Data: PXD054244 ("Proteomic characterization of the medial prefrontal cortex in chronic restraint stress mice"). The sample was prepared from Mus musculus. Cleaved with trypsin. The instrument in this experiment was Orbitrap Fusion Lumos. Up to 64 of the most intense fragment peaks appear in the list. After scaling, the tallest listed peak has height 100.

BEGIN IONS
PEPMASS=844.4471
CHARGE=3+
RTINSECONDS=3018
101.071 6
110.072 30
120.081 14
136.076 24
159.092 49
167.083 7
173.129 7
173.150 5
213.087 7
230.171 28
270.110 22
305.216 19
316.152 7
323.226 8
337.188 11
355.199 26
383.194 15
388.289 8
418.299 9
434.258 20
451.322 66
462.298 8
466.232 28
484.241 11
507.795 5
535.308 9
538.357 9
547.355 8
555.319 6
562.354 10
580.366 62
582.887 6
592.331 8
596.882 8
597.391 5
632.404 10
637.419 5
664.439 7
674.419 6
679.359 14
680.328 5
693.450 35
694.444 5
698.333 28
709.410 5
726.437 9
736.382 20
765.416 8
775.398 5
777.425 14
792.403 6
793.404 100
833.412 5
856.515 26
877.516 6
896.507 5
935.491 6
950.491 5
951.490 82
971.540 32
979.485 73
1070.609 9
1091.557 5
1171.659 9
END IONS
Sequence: [TMTpro]-ETGSGGWPNGLTVDYLEK[TMTpro]
Posterior probability: 99%
Calculated mass: 2530.3201 Da
Error: -0.2 ppm
Backbone bonds with an ion: 14 of 17
Protein: Prolow-density lipoprotein receptor-related protein 1 (Lrp1, Q91ZX7)
Location: 1430-1447
Taxon: Mus musculus
Fragment assignments: Imm-Y = 136.076, Imm-W = 159.092, intact tag = 305.216, int(TVD) = 316.152, b1 = 434.258, y1 = 451.322, b2 = 535.308, y2-H2O = 562.354, y2 = 580.366, b3 = 592.331, b4 = 679.359, y3 = 693.450, b5 = 736.382, b6-H2O = 775.398, b6 = 793.404, y4 = 856.515, a7 = 951.490, y5 = 971.540, b7 = 979.485, y6 = 1070.609, y7 = 1171.659